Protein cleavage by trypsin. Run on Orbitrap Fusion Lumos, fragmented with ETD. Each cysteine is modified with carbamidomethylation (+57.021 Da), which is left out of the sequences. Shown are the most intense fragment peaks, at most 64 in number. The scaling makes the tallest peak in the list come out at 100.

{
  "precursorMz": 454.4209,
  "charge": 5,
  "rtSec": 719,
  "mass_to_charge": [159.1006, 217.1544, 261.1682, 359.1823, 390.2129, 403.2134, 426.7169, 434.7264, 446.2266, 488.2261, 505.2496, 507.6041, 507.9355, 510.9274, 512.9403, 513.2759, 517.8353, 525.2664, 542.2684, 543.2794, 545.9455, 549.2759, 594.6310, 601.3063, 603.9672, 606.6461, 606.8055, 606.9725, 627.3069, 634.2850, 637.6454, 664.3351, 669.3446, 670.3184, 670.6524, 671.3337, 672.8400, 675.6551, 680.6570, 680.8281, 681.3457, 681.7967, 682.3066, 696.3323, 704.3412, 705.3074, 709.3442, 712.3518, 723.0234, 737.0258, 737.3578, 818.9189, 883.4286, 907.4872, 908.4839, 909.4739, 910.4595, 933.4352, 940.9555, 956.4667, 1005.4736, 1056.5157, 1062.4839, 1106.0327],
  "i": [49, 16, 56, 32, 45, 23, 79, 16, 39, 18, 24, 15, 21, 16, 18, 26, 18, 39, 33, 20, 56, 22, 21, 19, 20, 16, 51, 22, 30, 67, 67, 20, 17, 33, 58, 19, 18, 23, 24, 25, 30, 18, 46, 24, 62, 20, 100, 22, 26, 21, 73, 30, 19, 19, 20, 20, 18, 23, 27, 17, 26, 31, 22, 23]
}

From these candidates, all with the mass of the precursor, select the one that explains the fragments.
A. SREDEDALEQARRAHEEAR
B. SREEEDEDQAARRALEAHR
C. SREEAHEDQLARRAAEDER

SREDEDALEQARRAHEEAR (A). The number of matched c and z ions is 22 for A, 6 for B and 6 for C.

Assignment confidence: good
Peaks accounted for: 709.3442: c12²⁺, 426.7169: z7²⁺, 634.2850: c5, 637.6454: c16³⁺, 704.3412: c18³⁺, 670.6524: z17³⁺ 13C, 545.9455: z14³⁺, 261.1682: c2, 159.1006: z1, 390.2129: c3, 446.2266: z11³⁺, 525.2664: c13³⁺, 670.3184: z17³⁺, 359.1823: z3, 627.3069: z16³⁺, 680.6570: c17³⁺, 696.3323: z6, 933.4352: c8, 403.2134: z10³⁺, 1062.4839: c9, 594.6310: c15³⁺, 507.9355: z13³⁺ 13C, 488.2261: z4, 507.6041: z13³⁺